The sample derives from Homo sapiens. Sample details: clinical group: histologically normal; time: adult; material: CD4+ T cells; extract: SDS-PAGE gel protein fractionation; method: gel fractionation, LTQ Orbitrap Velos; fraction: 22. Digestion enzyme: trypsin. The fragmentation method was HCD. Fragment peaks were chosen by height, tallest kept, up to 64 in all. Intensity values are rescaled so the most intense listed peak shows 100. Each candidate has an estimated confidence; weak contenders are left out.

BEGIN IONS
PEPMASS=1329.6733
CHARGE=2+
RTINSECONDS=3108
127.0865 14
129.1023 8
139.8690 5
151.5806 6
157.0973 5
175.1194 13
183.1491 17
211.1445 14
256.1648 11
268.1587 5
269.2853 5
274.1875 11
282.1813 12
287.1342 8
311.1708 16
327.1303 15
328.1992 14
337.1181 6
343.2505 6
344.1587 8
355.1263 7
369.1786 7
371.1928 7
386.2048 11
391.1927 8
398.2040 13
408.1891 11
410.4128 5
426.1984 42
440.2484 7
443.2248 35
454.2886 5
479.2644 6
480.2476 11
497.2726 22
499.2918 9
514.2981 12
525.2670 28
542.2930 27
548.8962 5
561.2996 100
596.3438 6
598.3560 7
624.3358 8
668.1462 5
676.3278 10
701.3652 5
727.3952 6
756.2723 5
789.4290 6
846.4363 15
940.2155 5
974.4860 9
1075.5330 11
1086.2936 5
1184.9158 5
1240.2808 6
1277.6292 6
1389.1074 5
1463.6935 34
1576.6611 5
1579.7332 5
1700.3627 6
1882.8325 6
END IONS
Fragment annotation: y(1) (175.12), y(3) (391.19), y(5) (561.30), y(6) (676.33), y(8) (846.44), y(9) (974.49), y(10) (1075.53), y(12) (1277.63), y(14) (1463.69), b(3) (386.20), b(4) (443.22), b(5) (542.29), y(2)-NH3 (287.13), b(3)-NH3 (369.18), b(4)-NH3 (426.20), b(5)-NH3 (525.27), b(6)-NH3 (624.34), a(5) (514.30), int. GV-CO (129.10), int. GV (157.10), int. PL-CO (183.15), int. PL (211.14), int. GVV (256.16), int. PLA (282.18), int. PLAGT (440.25)
Top candidate: [+43.0058]-VDKGVVPLAGTDGETTTQGLDGLSER 90%
Chemical formula: C110H184N32O44; Calculated mass: 2657.3144 Da; Precursor error: +6.6 ppm; Explained intensity: 60%; From protein: Fructose-bisphosphate aldolase C (ALDOC, P09972); Neutral mass: 2657.332 Da